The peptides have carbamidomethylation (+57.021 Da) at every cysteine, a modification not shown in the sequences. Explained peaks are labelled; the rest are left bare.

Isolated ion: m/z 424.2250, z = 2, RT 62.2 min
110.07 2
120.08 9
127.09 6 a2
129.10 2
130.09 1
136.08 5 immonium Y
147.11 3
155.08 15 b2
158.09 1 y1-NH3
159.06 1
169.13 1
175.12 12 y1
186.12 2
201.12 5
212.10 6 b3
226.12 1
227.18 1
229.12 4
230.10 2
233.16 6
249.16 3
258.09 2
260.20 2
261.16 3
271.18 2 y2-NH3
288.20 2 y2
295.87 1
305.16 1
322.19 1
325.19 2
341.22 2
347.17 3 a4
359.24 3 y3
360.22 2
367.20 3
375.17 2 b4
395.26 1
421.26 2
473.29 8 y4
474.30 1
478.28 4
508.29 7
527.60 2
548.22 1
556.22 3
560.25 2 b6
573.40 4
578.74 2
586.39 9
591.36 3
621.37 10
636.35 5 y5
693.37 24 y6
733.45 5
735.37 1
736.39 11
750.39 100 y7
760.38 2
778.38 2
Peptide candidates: {"PGGYNALR": "99%"}
Modified residues: none | Chemical formula: C37H58N12O11 | Share of listed intensity explained: 59% | Backbone bonds with an ion: 7 of 7 | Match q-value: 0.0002 | Peptide ends: one end was not made by the enzyme | Residues whose order the peaks leave open: none

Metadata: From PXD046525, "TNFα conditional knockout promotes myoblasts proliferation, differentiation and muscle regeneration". Origin (species): Mus musculus. Recorded for this sample: material: primary myoblasts; genotype: floxed control (Tnf flox); time: 2 days differentiation; extract: cytoplasmic protein fraction. The proteins were cleaved with trypsin. Fragmentation by HCD; spectra measured on Orbitrap Exploris 480.